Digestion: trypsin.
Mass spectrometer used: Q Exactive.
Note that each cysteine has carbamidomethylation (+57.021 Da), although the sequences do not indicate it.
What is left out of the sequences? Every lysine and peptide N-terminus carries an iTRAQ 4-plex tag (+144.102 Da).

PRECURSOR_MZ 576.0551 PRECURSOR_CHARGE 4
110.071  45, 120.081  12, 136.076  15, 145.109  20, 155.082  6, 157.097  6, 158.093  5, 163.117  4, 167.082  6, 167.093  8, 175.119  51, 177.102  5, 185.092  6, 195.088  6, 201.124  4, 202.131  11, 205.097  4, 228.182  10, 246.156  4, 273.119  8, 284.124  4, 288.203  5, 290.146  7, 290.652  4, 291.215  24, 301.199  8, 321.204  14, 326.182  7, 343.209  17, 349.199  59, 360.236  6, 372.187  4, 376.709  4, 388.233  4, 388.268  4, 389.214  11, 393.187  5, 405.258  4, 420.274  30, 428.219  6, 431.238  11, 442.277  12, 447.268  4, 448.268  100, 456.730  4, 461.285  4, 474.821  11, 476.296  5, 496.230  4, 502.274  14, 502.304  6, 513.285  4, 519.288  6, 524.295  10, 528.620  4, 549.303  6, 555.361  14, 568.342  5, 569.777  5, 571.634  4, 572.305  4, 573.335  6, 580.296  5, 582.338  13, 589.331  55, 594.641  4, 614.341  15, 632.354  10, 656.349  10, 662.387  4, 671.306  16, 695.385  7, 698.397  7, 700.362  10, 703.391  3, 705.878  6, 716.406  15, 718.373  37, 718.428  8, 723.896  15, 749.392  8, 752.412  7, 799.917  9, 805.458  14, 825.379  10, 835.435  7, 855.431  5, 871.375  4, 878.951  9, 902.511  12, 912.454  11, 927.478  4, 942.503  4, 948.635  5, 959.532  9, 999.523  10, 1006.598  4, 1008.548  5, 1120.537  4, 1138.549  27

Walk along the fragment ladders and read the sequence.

The neutral mass of the precursor (m/z 576.0551, 4+) is 2300.191 Da.

y series, read from the C-terminus, beginning at water plus a proton (19.018):
y1 175.119: +156.101 = R
y2 290.146: +115.027 = D
y3 389.214: +99.068 = V
y4 502.304: +113.090 = L/I
y5 589.331: +87.027 = S
y6 718.373: +129.042 = E
y7 855.431: +137.058 = H
y8 912.454: +57.023 = G
y10 1138.549: +226.095 = a mass that would fit E + P
From the last y ion to the whole peptide (MH+): 1162.65 = a stretch of undetermined residues

Beginning at a proton (1.007), read the b ions from the N-terminus:
b1 202.131: +201.124 = G with the terminal +144.10
b2 349.199: +147.068 = F
b3 448.268: +99.069 = V
b5 632.354: +184.086 = a mass that would fit P + S
b6 703.391: +71.037 = A

From b 703.391, y 1138.549 and the neutral mass: 460.27 = a stretch of undetermined residues

The steps fix GFV[184.086 Da]A[460.27 Da][226.095 Da]GHESLVDR, where a mass stands for residues that they leave open. Mass does not tell L from I, so L stands for either.

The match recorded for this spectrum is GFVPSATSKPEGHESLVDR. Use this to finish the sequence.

184.086 Da is PS, whose residues add up to 184.085.
460.27 Da is TSK(itraq4), whose residues add up to 460.277.
226.095 Da is PE, whose residues add up to 226.095.
The whole peptide comes to 2300.200 Da, against 2300.191 measured.

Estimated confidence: 99%
Ion assignments: 110.071 Imm-H; 120.081 Imm-F; 145.109 intact tag; 157.097 internal-PS-CO; 158.093 y1-NH3; 167.082 internal-PS-H2O; 167.093 internal-GH-CO; 175.119 y1; 185.092 internal-PS; 195.088 internal-GH; 201.124 internal-SL; 202.131 b1; 273.119 y2-NH3; 284.124 internal-PEG; 290.146 y2; 321.204 a2; 349.199 b2; 360.236 internal-SK; 372.187 y3-NH3; 389.214 y3; 420.274 a3; 428.219 y7++; 448.268 b3; 456.730 y8++; 461.285 internal-TSK; 502.304 y4; 528.620 b13+++; 569.777 y10++; 571.634 b14+++; 572.305 y5-NH3; 573.335 b9-H2O++; 582.338 b9++; 589.331 y5; 614.341 b5-H2O; 632.354 b5; 695.385 b11++; 700.362 y6-H2O; 703.391 b6; 705.878 y11++; 716.406 internal-PSATSK; 718.373 y6; 723.896 b12++; 749.392 y12++; 799.917 y13++; 835.435 y14++; 855.431 y7; 878.951 y15++; 912.454 y8; 927.478 y16++; 1120.537 y10-H2O; 1138.549 y10